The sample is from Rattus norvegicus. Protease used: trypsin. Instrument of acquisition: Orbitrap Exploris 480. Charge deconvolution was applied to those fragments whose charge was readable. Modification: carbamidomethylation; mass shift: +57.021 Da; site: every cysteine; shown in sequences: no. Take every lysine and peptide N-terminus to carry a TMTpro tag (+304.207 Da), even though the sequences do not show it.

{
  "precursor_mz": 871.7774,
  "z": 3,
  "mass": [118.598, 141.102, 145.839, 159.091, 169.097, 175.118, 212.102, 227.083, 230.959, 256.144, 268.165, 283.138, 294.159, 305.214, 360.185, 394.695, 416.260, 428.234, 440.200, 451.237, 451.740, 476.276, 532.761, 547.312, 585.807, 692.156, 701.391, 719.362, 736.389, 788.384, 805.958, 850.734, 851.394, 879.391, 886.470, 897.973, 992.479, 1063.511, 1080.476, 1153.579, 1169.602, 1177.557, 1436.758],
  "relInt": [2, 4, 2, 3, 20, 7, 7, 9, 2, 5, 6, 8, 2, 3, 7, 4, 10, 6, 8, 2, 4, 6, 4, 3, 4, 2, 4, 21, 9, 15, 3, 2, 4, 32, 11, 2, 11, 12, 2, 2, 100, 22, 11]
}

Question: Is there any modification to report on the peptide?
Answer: None.

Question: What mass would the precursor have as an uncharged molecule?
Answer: 2612.310 Da, where the mass equals 3 times (m/z − 1.00728).

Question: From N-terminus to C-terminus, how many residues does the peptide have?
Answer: Residues: 22.

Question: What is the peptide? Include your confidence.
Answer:
  GNAGDCLANPAVPWGQGIDIQR | 0.99

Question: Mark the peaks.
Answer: 175.118 = y1; 416.260 = y3; 701.391 = y6; 886.470 = y8; 1169.602 = y10; 1436.758 = y13; 476.276 = b2; 547.312 = b3; 719.362 = b5; 879.391 = b6; 992.479 = b7; 1063.511 = b8; 1177.557 = b9; 851.394 = a6; 141.102 = PA-CO internal; 169.097 = PA internal; 212.102 = NP internal; 268.165 = PAV internal; 283.138 = ANP internal; 159.091 = Imm-W; 305.214 = whole tag

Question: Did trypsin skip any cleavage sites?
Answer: None were missed.

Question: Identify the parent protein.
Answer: Glutamate receptor 1 (Gria1, P19490), residues 318 to 339.